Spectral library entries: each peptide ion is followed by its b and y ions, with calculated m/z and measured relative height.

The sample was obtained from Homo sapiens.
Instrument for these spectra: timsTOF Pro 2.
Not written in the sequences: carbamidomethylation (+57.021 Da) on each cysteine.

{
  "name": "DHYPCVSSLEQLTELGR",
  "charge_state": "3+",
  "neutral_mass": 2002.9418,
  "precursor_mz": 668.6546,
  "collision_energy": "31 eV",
  "mz_values": [345.224,416.156,473.690,530.232,575.315,673.240,688.399,772.308,816.457,859.340,945.500,946.372,1058.584,1059.456,1188.499],
  "intensity_values": [53,50,68,83,80,56,97,40,49,55,100,60,55,81,54],
  "ion": ["y3","b3","b8++","b9++","y5","b5","y6","b6","y7","b7","y8","b8","y9","b9","b10"]
}

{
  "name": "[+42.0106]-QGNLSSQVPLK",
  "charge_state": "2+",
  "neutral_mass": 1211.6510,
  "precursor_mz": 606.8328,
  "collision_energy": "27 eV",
  "mz_values": [456.318,671.409,758.441,871.525,953.469,985.568,1066.553],
  "intensity_values": [39,36,100,9,19,21,21],
  "ion": ["y4","y6","y7","y8","b9","y9","b10"]
}

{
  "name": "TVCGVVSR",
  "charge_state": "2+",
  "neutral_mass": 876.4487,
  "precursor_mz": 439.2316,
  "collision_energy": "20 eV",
  "mz_values": [262.151,361.154,361.219,460.288,517.244,517.309,677.340,703.344,776.408],
  "intensity_values": [20,29,20,23,21,54,100,9,12],
  "ion": ["y2","b3","y3","y4","b5","y5","y6","b7","y7"]
}

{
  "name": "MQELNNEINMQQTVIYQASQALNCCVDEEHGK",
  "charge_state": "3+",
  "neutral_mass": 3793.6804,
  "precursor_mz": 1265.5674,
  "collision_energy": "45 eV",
  "mz_values": [341.193,389.149,502.233,599.278,714.305,716.303,730.319,823.849,859.361,859.367,923.396,972.445,973.404,1004.928,1133.435,1161.528,1247.478,1412.128,1473.646,1533.192],
  "intensity_values": [55,7,87,65,61,57,52,90,74,100,90,42,60,83,65,93,40,64,37,24],
  "ion": ["y3","b3","b4","y5","y6","y12++","b6","y14++","b7","y15++","y16++","b8","y8","y17++","y9","y20++","y10","y24++","b12","y26++"]
}

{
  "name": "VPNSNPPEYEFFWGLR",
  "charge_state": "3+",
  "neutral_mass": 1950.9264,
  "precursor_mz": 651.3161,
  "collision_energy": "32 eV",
  "mz_values": [345.224,512.246,531.304,609.299,678.372,825.441,835.394,954.483,998.458,1117.547,1127.500],
  "intensity_values": [67,58,92,46,47,100,65,31,40,24,35],
  "ion": ["y3","b5","y4","b6","y5","y6","b8","y7","b9","y8","b10"]
}

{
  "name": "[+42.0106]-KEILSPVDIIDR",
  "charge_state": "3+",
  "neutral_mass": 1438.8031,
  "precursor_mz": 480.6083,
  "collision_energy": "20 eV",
  "mz_values": [316.174,403.230,405.242,462.755,516.314,519.297,631.341,633.353,635.356,809.477,924.504,1037.588],
  "intensity_values": [37,70,68,67,46,53,100,54,56,61,82,27],
  "ion": ["y5++","y3","b7++","b8++","y4","b9++","y5","b11++","y11++","b7","b8","b9"]
}

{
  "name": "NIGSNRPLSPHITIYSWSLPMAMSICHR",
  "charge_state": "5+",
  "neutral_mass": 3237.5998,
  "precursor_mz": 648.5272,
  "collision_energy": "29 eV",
  "mz_values": [228.134,312.178,336.666,370.196,402.186,437.705,472.209,503.225,551.751,585.293,587.310,608.293,642.332,643.852,651.809,672.325,694.376,739.385,744.849,750.918,788.365,803.365,832.449,852.469,869.897,874.402,875.965,939.501,976.963,1005.443,1012.521,1033.505,1069.063,1102.495,1173.612,1215.579,1286.696,1302.612],
  "intensity_values": [30,27,23,36,34,34,48,43,100,41,21,72,26,28,35,27,36,13,31,34,31,29,32,29,40,28,31,19,32,22,30,18,31,17,29,15,21,19],
  "ion": ["b2","y2","y5++","b7++","y6++","y7++","y3","y8++","y9++","y4","b11++","y10++","b6","b12++","y11++","y5","b13++","b7","y12++","b14++","y13++","y6","b15++","b8","y14++","y7","b16++","b9","y16++","y8","b18++","y17++","b19++","y9","b11","y10","b12","y11"]
}